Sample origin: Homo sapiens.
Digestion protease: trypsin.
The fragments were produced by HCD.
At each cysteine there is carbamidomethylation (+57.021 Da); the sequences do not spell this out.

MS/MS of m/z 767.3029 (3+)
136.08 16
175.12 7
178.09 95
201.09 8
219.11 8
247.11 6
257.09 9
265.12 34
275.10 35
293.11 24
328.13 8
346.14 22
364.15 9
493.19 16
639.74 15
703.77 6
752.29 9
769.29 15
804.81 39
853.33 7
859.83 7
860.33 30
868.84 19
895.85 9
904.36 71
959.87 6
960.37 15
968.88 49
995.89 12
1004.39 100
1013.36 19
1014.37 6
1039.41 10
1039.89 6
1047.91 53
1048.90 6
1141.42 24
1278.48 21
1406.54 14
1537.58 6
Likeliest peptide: [Acetyl]-YSAEAQAMQHQCTCCQER - firm
PTMs: acetylation on the N-terminus | Theoretical neutral mass: 2298.8875 Da | Error: -0.3 ppm | Backbone bonds with an ion: 14 of 17 | Organism: Homo sapiens | Observed mass: 2298.887 Da | Residues the ladder does not order: C14-E17
Fragment ions: y1 at 175.12; y5 at 752.29; y6 at 853.33; y7 at 1013.36; y8 at 1141.42; y9 at 1278.48; y9(2+) at 639.74; y10 at 1406.54; y10(2+) at 703.77; y11 at 1537.58; y11(2+) at 769.29; y12(2+) at 804.81; y13(2+) at 868.84; y14(2+) at 904.36; y15(2+) at 968.88; y16(2+) at 1004.39; y17(2+) at 1047.91; b2 at 293.11; b3 at 364.15; b4 at 493.19; y13-H2O(2+) at 859.83; y13-NH3(2+) at 860.33; y14-NH3(2+) at 895.85; y15-H2O(2+) at 959.87; y15-NH3(2+) at 960.37; y16-NH3(2+) at 995.89; y17-NH3(2+) at 1039.41; b2-H2O at 275.10; b3-H2O at 346.14; a1 at 178.09; a2 at 265.12; internal AE at 201.09; imm Y at 136.08